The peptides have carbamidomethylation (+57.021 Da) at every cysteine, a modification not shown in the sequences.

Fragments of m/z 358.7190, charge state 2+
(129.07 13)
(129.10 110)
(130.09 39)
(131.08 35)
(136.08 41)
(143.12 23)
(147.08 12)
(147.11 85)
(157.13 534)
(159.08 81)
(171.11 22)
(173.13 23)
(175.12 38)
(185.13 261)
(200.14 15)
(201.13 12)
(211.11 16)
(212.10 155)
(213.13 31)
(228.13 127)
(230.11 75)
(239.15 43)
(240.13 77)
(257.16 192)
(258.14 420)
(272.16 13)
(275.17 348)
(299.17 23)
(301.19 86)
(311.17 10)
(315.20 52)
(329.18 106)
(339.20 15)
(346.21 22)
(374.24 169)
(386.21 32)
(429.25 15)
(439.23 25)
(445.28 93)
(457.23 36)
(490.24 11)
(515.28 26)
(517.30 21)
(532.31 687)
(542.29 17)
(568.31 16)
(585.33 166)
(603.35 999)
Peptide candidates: {"IASAVQK": "firm"}
Mods: none | Elemental formula: C31H57N9O10 | Theoretical neutral mass: 715.4228 Da | Matched intensity: 88% | Observed mass: 715.423 Da | Order not fixed by the main ion series: none
Peaks accounted for: 129.10: y1-H2O, 130.09: y1-NH3, 131.08: int AS-CO, 143.12: int AV-CO, 147.11: y1, 157.13: a2, 159.08: int AS, 171.11: int AV, 185.13: b2, 200.14: int VQ-CO, 212.10: int ASA-H2O, 228.13: int VQ, 230.11: int ASA, 257.16: y2-H2O, 258.14: y2-NH3, 272.16: b3, 275.17: y2, 299.17: int AVQ, 329.18: int ASAV, 374.24: y3, 445.28: y4, 515.28: y5-NH3, 532.31: y5, 585.33: y6-H2O, 603.35: y6

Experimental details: Organism(s): Homo sapiens. Conditions of this sample: material: laser-microdissected glomeruli (FFPE kidney biopsy). The peptides come from proteins digested with trypsin.